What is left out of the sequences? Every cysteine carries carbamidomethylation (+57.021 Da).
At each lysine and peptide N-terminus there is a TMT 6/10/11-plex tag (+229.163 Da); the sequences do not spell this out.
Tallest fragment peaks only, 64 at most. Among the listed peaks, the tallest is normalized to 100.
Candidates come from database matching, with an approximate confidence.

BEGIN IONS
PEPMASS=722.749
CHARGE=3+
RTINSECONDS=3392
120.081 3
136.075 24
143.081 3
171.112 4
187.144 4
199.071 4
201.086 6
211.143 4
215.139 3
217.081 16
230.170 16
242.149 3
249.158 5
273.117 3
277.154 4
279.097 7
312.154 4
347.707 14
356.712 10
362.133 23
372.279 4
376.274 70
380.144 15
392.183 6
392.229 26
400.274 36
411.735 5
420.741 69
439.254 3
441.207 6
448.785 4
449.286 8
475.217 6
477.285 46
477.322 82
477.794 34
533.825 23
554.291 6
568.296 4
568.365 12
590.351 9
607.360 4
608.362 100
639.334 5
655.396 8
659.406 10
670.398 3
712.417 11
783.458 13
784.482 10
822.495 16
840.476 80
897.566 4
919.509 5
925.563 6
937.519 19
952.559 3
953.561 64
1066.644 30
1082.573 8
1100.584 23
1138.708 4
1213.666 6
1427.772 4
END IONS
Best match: GIPASGAGLIYDTLMTK
ID confidence: 99%
Molecular formula: C92[13C]8H166N20[15N]2O28S; Theoretical neutral mass: 2165.2172 Da; Backbone bonds with an ion: 13 of 16; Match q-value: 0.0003; Protein: ABC transporter substrate-binding protein (E8L03_05610, A0ABX6NCW1); Organism: Oceanidesulfovibrio marinus; Measured neutral mass: 2165.225 Da; Stretches of unproven order: G1-I2, P3-A4, T13-L14
Annotated peaks:
mz,ion
376.274,y1
477.322,y2
608.362,y3
822.495,y5
937.519,y6
1100.584,y7
1213.666,y8
400.274,b2
568.365,b4
655.396,b5
712.417,b6
783.458,b7
840.476,b8
953.561,b9
1066.644,b10
590.351,y3-H2O
919.509,y6-H2O
1082.573,y7-H2O
1427.772,b13-H2O
372.279,a2
925.563,a9
171.112,internal GL
187.144,internal TL-CO
199.071,internal DT-H2O
211.143,internal IP
215.139,internal TL
217.081,internal DT
242.149,internal AGL
249.158,internal IY-CO
273.117,internal SGAG
277.154,internal IY
279.097,internal YD
362.133,internal YDT-H2O
380.144,internal YDT
392.183,internal IYD
441.207,internal PASGAG
136.075,immonium Y
230.170,cleaved tag

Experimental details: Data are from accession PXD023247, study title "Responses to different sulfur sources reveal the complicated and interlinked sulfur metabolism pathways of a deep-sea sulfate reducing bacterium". The biological material was derived from Oceanidesulfovibrio marinus. Cleaved with trypsin. Peptides were fragmented with HCD and the spectra were recorded on Q Exactive Plus.